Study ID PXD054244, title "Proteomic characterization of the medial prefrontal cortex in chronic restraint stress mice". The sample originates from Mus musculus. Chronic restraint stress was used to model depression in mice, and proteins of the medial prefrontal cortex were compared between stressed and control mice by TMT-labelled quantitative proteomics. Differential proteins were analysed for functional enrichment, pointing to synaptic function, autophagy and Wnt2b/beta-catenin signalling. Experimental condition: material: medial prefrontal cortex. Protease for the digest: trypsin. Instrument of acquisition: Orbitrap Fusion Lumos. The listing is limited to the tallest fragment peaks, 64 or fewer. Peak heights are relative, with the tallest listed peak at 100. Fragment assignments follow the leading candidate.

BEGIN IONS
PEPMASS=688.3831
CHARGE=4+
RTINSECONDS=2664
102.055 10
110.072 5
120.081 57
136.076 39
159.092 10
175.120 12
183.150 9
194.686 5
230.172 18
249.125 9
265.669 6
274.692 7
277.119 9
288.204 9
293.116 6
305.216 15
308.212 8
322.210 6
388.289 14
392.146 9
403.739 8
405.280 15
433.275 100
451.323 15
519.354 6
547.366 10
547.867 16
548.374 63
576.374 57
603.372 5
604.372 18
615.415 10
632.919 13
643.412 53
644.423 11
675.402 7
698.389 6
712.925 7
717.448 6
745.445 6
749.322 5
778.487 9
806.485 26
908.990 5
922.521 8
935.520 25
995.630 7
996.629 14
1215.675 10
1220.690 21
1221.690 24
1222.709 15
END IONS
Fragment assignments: y1 +K[TMTpro] 451.323, y2 +P 548.374, y2++ 274.692, y4++ +GK[TMTpro] 519.354, y5++ +G 547.867, y6++ +G 576.374, y7++ +L 632.919, y8++ +C[Carbamidomethyl] 712.925, b1 +[TMTpro]-Q 433.275, b3 +PL 643.412, b4 +Y 806.485, b5 +E 935.520, a1 405.280, a3 615.415, a4 778.487, EF-CO internal 249.125, EF internal 277.119, YE internal 293.116, FED internal 392.146, imm. E 102.055, imm. F 120.081, imm. Y 136.076, cleaved tag 305.216
Matches:
1) [TMTpro]-QPLYEFEDC[Carbamidomethyl]LGGGK[TMTpro]PK[TMTpro], confident, 99%
Modified residues: a TMTpro tag on the N-terminus, carbamidomethylation on C9, a TMTpro tag on K14 and a TMTpro tag on K16
Elemental formula: C106[13C]21H199N23[15N]6O35S
Monoisotopic mass: 2749.4931 Da
Intensity explained: 67%
Bonds covered: 11 of 15
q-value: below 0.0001
From protein: Ubiquitin-like modifier-activating enzyme ATG7 (Atg7, Q9D906)
Residues: 394-409
Species: Mus musculus
Residues the ladder does not order: P2-L3, F6-D8, G13-K14